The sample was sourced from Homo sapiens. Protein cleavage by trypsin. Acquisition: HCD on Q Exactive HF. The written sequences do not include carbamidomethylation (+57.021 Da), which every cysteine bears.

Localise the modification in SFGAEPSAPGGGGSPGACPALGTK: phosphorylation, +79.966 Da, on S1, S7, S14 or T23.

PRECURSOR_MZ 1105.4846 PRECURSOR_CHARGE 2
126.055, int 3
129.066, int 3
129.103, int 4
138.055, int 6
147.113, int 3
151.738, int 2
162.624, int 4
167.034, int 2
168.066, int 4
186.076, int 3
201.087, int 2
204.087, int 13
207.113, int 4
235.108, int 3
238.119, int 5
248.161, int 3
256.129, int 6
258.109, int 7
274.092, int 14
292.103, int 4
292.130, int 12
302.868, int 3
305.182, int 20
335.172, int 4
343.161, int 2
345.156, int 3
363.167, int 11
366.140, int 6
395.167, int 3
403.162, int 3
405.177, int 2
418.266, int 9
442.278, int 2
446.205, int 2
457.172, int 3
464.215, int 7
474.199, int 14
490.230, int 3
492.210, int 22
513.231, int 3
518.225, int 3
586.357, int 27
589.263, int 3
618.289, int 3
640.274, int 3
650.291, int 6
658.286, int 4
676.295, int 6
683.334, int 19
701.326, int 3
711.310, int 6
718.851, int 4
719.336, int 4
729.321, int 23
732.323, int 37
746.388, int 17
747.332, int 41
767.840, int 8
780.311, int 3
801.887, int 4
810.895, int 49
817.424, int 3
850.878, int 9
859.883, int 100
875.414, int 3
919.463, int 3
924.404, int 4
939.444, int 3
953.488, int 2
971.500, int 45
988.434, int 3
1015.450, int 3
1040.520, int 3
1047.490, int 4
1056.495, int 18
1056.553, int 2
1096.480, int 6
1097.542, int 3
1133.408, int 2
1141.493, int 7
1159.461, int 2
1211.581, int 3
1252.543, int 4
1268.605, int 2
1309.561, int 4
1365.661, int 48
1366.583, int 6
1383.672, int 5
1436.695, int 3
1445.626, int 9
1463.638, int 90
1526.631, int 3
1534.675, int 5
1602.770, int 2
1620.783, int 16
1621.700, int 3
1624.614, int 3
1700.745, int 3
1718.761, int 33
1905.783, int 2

With the modification on S14 there is a fit to y16^2 at 732.323, b8 at 747.332 and y16 at 1463.638; with it on S7 there is not. A fit to y3 at 305.182, y6 at 586.357 and y10 at 971.500 is obtained with S14 and not with T23. With the modification on S14 there is a fit to b8 at 747.332, y19^2 at 859.883 and y16 at 1463.638; with it on S1 there is not. The answer is S14, corresponding to SFGAEPSAPGGGGS[Phospho]PGACPALGTK.

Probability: 99%
Fragment annotation:
| m/z | ion |
|---|---|
| 147.113 | y1 |
| 248.161 | y2 |
| 305.182 | y3 |
| 418.266 | y4 |
| 586.357 | y6 |
| 746.388 | y7 |
| 817.424 | y8 |
| 971.500 | y10 |
| 1252.543 | y13 |
| 1309.561 | y14 |
| 1366.583 | y15 |
| 1463.638 | y16 |
| 732.323 | y16^2 |
| 1534.675 | y17 |
| 767.840 | y17^2 |
| 1621.700 | y18 |
| 1718.761 | y19 |
| 859.883 | y19^2 |
| 924.404 | y20^2 |
| 988.434 | y22^2 |
| 235.108 | b2 |
| 292.130 | b3 |
| 363.167 | b4 |
| 492.210 | b5 |
| 589.263 | b6 |
| 676.295 | b7 |
| 747.332 | b8 |
| 1015.450 | b12 |
| 1624.614 | b18 |
| 1905.783 | b21 |
| 129.103 | y1-H2O |
| 953.488 | y10-H2O |
| 1040.520 | y11-H3PO4 |
| 1097.542 | y12-H3PO4 |
| 1211.581 | y14-H3PO4 |
| 1268.605 | y15-H3PO4 |
| 1365.661 | y16-H3PO4 |
| 1445.626 | y16-H2O |
| 683.334 | y16-H3PO4^2 |
| 1436.695 | y17-H3PO4 |
| 718.851 | y17-H3PO4^2 |
| 1620.783 | y19-H3PO4 |
| 1700.745 | y19-H2O |
| 810.895 | y19-H3PO4^2 |
| 850.878 | y19-H2O^2 |
| 875.414 | y20-H3PO4^2 |
| 939.444 | y22-H3PO4^2 |
| 345.156 | b4-H2O |
| 474.199 | b5-H2O |
| 658.286 | b7-H2O |
| 729.321 | b8-H2O |
| 1141.493 | b14-H3PO4 |
| 1526.631 | b18-H3PO4 |
| 207.113 | a2 |
| 335.172 | a4 |
| 464.215 | a5 |
| 719.336 | a8 |
| 1056.495 | precursor-H3PO4^2 |
| 1096.480 | precursor-H2O^2 |
| 129.066 | internal GA |
| 201.087 | internal AE |
| 238.119 | internal PSA-H2O |
| 256.129 | internal PSA |
| 258.109 | internal GAE |
| 405.177 | internal FGAE |